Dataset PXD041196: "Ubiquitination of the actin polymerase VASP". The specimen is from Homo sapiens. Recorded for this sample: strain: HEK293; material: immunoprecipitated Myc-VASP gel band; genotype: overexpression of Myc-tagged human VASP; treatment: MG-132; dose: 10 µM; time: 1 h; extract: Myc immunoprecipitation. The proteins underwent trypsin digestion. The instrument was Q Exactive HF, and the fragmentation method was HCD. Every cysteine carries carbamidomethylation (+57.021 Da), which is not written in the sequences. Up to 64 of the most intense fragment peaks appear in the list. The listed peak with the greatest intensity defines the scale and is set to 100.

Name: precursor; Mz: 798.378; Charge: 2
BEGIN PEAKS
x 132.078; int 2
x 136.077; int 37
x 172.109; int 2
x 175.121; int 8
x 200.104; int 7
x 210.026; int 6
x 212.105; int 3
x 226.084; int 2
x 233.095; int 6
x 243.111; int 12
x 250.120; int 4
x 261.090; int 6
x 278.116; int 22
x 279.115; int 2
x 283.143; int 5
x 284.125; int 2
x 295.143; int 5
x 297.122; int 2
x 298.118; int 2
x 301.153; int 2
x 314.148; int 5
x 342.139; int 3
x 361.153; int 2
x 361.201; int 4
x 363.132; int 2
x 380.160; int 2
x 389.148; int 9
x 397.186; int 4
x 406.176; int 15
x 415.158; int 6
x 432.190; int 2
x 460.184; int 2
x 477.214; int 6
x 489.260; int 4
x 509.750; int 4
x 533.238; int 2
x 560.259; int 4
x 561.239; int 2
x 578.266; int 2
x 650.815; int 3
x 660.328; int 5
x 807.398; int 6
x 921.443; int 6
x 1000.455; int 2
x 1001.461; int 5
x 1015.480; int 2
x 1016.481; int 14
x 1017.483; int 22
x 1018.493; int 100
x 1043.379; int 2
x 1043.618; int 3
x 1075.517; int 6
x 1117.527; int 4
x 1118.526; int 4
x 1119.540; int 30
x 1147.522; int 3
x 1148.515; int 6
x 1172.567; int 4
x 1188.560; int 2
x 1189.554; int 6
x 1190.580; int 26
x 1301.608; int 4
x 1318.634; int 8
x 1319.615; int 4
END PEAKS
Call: YNQATQTFH[Oxidation]QWR
Assignment confidence: 35%
Other possibilities: none
Measured neutral mass: 1594.741 Da
Interpreted peaks: y7 = 1018.49, Imm-Y = 136.08, y8 = 1119.54, y9 = 1190.58, b2 = 278.12, b3 = 406.18, internal NQ = 243.11, b3-17 = 389.15, y10 = 1318.63, y1 = 175.12, internal QA = 200.10, b2-17 = 261.09, b4 = 477.21, y7-17 = 1001.46, internal QAT-18 = 283.14, internal NQA = 314.15, y2 = 361.20, y7^2+ = 509.75, y9-18 = 1172.57, y3 = 489.26, a2 = 250.12, y10-17 = 1301.61, y10-18^2+ = 650.82, internal QAT = 301.15, b4-17 = 460.18, b5-17 = 561.24, internal QA-28 = 172.11, b5 = 578.27